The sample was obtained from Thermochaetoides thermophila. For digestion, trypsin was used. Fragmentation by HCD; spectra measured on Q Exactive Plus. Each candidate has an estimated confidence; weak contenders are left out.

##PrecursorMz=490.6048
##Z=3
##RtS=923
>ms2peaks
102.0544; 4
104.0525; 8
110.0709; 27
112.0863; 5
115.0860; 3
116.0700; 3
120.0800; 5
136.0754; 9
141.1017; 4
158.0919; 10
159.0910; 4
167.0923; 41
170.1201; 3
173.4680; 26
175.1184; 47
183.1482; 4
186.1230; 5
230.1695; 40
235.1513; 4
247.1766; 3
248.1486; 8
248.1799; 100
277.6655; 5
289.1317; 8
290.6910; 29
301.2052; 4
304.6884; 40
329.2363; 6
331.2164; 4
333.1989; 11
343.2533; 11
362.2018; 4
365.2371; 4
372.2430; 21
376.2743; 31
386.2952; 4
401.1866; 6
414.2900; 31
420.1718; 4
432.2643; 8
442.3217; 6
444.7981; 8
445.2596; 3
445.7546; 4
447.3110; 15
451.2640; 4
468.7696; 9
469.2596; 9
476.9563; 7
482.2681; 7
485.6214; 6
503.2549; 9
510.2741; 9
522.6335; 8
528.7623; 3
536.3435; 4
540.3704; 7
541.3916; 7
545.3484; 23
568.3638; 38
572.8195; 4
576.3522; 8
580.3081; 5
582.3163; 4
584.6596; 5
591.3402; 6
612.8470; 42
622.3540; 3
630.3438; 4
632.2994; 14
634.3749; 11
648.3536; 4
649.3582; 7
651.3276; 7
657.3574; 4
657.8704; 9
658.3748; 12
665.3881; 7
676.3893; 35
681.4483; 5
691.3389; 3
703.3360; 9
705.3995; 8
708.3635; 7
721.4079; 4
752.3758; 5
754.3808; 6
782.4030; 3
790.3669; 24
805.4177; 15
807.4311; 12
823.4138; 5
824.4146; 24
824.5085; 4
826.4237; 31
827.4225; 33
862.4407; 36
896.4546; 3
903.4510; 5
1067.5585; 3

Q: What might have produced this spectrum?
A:
1. (tmt)-LAH(cam)GPQEYLR, 90%

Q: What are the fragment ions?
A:
mz,ion
175.1184,y1
304.6884,b3++
230.1695,intact tag
862.4407,y7
414.2900,b2
110.0709,immonium H
805.4177,y6
343.2533,b1
333.1989,b4++
158.0919,y1-NH3
510.2741,b7++
136.0754,immonium Y
665.3881,b4
708.3635,y5
580.3081,y4
112.0863,immonium R-NH3
451.2640,y3
445.7546,b6++
386.2952,a2
102.0544,immonium E
648.3536,b9++
528.7623,y8++
691.3389,y5-NH3

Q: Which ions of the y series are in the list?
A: y1, y3, y4, y5, y6, y7 and y8.

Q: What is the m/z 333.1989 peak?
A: Ion b4++ is the peak at m/z 333.1989: the first 4 residues (LAHG), charge 2+.